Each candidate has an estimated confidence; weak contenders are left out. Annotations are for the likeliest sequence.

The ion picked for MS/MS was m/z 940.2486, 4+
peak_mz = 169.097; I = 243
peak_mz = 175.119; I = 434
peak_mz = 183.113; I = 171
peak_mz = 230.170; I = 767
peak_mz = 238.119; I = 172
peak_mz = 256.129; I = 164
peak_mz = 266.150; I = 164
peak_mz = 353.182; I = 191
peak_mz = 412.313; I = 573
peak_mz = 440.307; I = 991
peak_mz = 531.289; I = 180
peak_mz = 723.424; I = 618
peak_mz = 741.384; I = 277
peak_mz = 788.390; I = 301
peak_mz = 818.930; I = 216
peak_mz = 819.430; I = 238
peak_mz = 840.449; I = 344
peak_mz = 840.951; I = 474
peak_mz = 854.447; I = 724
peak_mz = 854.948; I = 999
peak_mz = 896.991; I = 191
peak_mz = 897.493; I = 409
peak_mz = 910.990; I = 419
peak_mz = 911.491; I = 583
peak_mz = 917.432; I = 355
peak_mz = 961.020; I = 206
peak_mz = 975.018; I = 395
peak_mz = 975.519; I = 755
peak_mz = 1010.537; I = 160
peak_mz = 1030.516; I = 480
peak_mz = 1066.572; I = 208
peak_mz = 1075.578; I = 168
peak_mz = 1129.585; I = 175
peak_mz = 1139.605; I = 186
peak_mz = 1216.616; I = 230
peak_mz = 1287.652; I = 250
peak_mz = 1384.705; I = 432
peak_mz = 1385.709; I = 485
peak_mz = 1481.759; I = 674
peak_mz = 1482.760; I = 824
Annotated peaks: PA internal = 169.097, y1 = 175.119, intact tag = 230.170, PAS-H2O internal = 238.119, PAS internal = 256.129, y4++ = 266.150, PPAS internal = 353.182, a2 = 412.313, b2 = 440.307, y4 = 531.289, b5 = 723.424, y13++ = 741.384, y6 = 788.390, b14++ = 818.930, b14++ 13C = 819.430, b15++ = 854.447, b15++ 13C = 854.948, b16++ = 910.990, b16++ 13C = 911.491, y7 = 917.432, b17++ = 975.018, b17++ 13C = 975.519, b8 = 1010.537, y8 = 1030.516, b19-NH3++ = 1066.572, y9 = 1129.585, y10 = 1216.616, y11 = 1287.652, y12 = 1384.705, y12 13C = 1385.709, y13 = 1481.759, y27++ = 1482.760
Proposed peptide: (+229.16)-PLPADASEQGRPSTAIQVTQPPASVLEQEQVER (high, 99%)
Mods: a TMT 6/10/11-plex tag on the N-terminus
Monoisotopic mass: 3756.9485 Da
Mass error: +4.5 ppm
Intensity explained: 86%
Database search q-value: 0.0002
Protein: Microtubule-associated protein 1A (Map1a, Q9QYR6)

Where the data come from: The sample comes from Mus musculus. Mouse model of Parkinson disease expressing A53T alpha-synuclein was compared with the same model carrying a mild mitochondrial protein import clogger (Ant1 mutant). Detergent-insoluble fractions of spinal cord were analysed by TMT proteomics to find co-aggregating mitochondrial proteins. The sample: material: spinal cord, Triton X-100 insoluble fraction; extract: 0.5% Triton X-100 insoluble fraction. The peptides come from proteins digested with trypsin. Data were collected on Orbitrap Fusion Lumos.